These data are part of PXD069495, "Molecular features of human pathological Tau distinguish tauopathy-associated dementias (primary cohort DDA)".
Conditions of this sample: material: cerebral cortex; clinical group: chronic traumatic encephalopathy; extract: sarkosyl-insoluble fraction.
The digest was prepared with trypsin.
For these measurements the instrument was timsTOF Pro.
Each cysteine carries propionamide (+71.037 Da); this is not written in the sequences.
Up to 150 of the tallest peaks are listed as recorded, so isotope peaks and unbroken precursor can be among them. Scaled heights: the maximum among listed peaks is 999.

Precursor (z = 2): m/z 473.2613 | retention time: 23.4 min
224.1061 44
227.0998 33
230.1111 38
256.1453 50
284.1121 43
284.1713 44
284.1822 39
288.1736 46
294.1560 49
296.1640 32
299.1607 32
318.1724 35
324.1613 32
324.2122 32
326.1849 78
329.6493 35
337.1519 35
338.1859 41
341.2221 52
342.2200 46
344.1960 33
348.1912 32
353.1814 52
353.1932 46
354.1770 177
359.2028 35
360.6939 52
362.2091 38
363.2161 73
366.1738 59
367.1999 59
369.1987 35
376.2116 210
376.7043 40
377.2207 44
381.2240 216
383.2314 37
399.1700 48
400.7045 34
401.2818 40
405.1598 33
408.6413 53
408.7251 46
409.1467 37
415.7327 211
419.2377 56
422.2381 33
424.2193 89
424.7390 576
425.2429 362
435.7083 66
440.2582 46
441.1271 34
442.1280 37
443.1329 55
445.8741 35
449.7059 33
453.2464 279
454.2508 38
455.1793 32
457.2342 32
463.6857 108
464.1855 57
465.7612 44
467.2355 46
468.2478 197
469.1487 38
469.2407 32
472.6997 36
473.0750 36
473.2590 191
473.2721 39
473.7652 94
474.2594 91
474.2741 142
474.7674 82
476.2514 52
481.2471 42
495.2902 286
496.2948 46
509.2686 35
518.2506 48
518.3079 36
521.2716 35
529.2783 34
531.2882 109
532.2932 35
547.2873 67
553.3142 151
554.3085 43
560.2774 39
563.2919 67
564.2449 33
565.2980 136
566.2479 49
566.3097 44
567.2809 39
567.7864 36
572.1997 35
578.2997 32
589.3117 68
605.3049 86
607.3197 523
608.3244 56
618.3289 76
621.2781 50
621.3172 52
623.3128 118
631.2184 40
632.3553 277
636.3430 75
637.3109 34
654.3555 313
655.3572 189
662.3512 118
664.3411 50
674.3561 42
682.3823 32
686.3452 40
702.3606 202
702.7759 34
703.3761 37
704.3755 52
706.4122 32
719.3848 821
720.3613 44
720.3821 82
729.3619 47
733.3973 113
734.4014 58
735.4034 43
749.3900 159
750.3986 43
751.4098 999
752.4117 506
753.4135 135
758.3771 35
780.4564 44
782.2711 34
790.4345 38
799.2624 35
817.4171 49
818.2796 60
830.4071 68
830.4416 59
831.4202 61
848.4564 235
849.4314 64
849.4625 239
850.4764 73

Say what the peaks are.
{"284.17": "y2", "363.22": "y3-18", "367.20": "y7-18^2", "376.21": "y7^2", "381.22": "y3", "415.73": "y8-18^2", "424.74": "y8^2", "425.24": "y8^2 isotope", "468.25": "int. PPTTA", "473.26": "parent^2", "473.77": "parent^2 isotope", "476.25": "b5-18", "547.29": "b6-18", "553.31": "y5", "565.30": "b6", "605.30": "int. PTTAPH", "636.34": "y6-18", "654.36": "y6", "655.36": "y6 isotope", "662.35": "b7", "733.40": "y7-18", "734.40": "y7-18 isotope", "735.40": "y7-18 2nd isotope", "751.41": "y7", "752.41": "y7 isotope", "753.41": "y7 2nd isotope", "830.44": "y8-18", "848.46": "y8", "849.46": "y8 isotope"}

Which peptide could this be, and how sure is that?
PPPTTAPHK (very strong, 99%)

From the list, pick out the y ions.
y2, y3, y5, y6, y7 and y8.